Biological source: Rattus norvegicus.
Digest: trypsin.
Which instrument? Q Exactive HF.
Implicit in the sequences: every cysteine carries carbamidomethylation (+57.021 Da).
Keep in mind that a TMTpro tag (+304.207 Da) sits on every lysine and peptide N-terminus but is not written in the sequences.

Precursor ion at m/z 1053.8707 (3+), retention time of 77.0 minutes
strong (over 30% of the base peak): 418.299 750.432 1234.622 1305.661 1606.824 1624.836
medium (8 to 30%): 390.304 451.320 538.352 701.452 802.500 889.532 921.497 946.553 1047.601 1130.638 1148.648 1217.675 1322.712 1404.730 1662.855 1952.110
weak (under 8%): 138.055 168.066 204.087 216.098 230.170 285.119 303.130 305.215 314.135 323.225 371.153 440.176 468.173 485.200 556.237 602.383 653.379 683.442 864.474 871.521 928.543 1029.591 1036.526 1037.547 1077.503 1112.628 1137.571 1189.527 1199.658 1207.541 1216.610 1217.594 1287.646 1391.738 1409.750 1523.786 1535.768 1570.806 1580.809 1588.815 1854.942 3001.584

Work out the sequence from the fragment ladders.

Given a precursor m/z of 1053.8707 and a charge of 3+, the neutral mass equals 3158.590 Da.

y ions in order from the C-terminus, measured from water plus a proton (19.018):
y1 451.320: +432.302 = K(+304.21)
y2 538.352: +87.032 = S
y3 653.379: +115.027 = D
y4 750.432: +97.053 = P
y5 864.474: +114.042 = N
y6 921.497: +57.023 = G
y7 1036.526: +115.029 = D
y8 1137.571: +101.045 = T
y9 1234.622: +97.051 = P
y10 1305.661: +71.039 = A
y11 1404.730: +99.069 = V
y12 1535.768: +131.038 = M
Spacing between the final y ion and MH+: 1623.83 = an unresolved gap

With a proton (1.007) as the starting point, the b ladder from the N-terminus reads:
b1 418.299: +417.292 = L/I with the terminal +304.21
b3 602.383: +184.084 = a gap, perhaps P + S
b4 701.452: +99.069 = V
b5 802.500: +101.048 = T
b6 889.532: +87.032 = S
b7 946.553: +57.021 = G
b8 1047.601: +101.048 = T
b9 1148.648: +101.047 = T
b11 1322.712: +174.064 = a mass that would fit S + S
b12 1409.750: +87.038 = S
b13 1523.786: +114.036 = N
b14 1624.836: +101.050 = T
b16 1854.942: +230.106 = a gap, perhaps E + T, or M + V

Reading, N- to C-terminus: L(184.084 Da)VTSGTT(174.064 Da)SNTMVAPTDGNPDSK (unresolved stretches are given as masses). L stands for leucine or isoleucine, which have the same mass.

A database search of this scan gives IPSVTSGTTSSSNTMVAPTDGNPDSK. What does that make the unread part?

PS accounts for the 184.084 gap (calc. 184.085).
SS accounts for the 174.064 gap (calc. 174.064).
The whole peptide comes to 3158.590 Da, against 3158.590 measured.

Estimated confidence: 99%
Peak annotations: 451.320 is y(1); 538.352 is y(2); 653.379 is y(3); 750.432 is y(4); 864.474 is y(5); 921.497 is y(6); 1036.526 is y(7); 1137.571 is y(8); 1234.622 is y(9); 1305.661 is y(10); 1404.730 is y(11); 1535.768 is y(12); 418.299 is b(1); 602.383 is b(3); 701.452 is b(4); 802.500 is b(5); 889.532 is b(6); 946.553 is b(7); 1047.601 is b(8); 1148.648 is b(9); 1322.712 is b(11); 1409.750 is b(12); 1523.786 is b(13); 1624.836 is b(14); 1854.942 is b(16); 1216.610 is y(9)-H2O; 1217.594 is y(9)-NH3; 1287.646 is y(10)-H2O; 683.442 is b(4)-H2O; 871.521 is b(6)-H2O; 928.543 is b(7)-H2O; 1029.591 is b(8)-H2O; 1130.638 is b(9)-H2O; 1217.675 is b(10)-H2O; 1391.738 is b(12)-H2O; 1606.824 is b(14)-H2O; 390.304 is a(1); 216.098 is internal NT; 285.119 is internal SNT-H2O; 303.130 is internal SNT; 314.135 is internal PTD; 485.200 is internal PTDGN; 305.215 is cleaved tag